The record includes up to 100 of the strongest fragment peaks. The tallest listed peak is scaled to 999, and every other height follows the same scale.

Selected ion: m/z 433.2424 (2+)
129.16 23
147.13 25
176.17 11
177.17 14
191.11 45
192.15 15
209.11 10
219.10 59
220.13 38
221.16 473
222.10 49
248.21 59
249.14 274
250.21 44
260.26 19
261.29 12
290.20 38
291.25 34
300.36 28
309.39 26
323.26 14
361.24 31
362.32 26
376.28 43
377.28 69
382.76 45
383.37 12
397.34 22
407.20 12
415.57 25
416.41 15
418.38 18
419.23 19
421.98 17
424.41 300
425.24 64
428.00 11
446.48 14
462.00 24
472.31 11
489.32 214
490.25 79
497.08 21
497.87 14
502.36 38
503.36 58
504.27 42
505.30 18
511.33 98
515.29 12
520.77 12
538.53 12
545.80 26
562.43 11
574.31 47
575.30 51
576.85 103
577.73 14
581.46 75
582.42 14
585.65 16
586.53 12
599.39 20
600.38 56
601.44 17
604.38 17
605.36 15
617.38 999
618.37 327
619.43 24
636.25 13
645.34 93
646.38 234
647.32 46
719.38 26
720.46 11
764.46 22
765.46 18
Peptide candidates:
1. TFQLQTK, 98%
Mods: none
Chemical formula: C39H64N10O12
Calculated mass: 864.4705 Da
Mass error: -0.3 ppm
Matched intensity: 52%
Observed mass: 864.470 Da
What each peak is: y(1)-H2O (129.16); y(1) (147.13); a(2) (221.16); y(2) (248.21); b(2) (249.14); y(3) (376.28); b(3) (377.28); y(6)++ (382.76); precursor-H2O++ (424.41); y(4) (489.32); y(5)-H2O (599.39); y(5) (617.38); b(6) (719.38); b(6) isotope (720.46); y(6) (764.46)

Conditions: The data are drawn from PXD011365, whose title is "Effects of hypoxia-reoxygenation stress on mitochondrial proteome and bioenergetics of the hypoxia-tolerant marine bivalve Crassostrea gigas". The analysed material came from Magallana gigas. The sample: material: gill mitochondria; extract: phosphoprotein-enriched mitochondrial proteins. The protease used was trypsin. Fragments were measured at unit resolution, so match them within 0.5 m/z.